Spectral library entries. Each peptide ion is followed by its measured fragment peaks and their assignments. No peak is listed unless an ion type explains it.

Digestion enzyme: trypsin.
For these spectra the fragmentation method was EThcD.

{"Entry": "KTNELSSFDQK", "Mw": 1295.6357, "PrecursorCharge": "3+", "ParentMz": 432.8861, "peaks": {"201.123": [29, "int. LS"], "247.176": [19, "c2+"], "293.663": [38, "b5++"], "312.653": [28, "y5++"], "337.179": [42, "b6++"], "356.169": [35, "y6++"], "361.219": [44, "c3+"], "371.690": [17, "b7-H2O++"], "390.198": [19, "y3+"], "426.882": [77, "prec-H2O+++"], "473.235": [84, "b4+"], "490.262": [64, "c4+"], "521.247": [38, "z4+"], "537.266": [25, "y4+"], "584.285": [18, "c10++"], "586.319": [35, "b5+"], "603.345": [21, "c5+"], "608.279": [32, "z5+"], "673.350": [16, "b6+"], "690.377": [36, "c6+"], "695.311": [21, "z6+"], "711.330": [100, "y6+"], "777.409": [41, "c7+"], "808.395": [57, "z7+"], "824.413": [14, "y7+"], "924.477": [49, "c8+"], "937.437": [37, "z8+"], "1039.504": [41, "c9+"], "1051.480": [33, "z9+"], "1167.562": [83, "c10+"]}}
ID confidence: 99%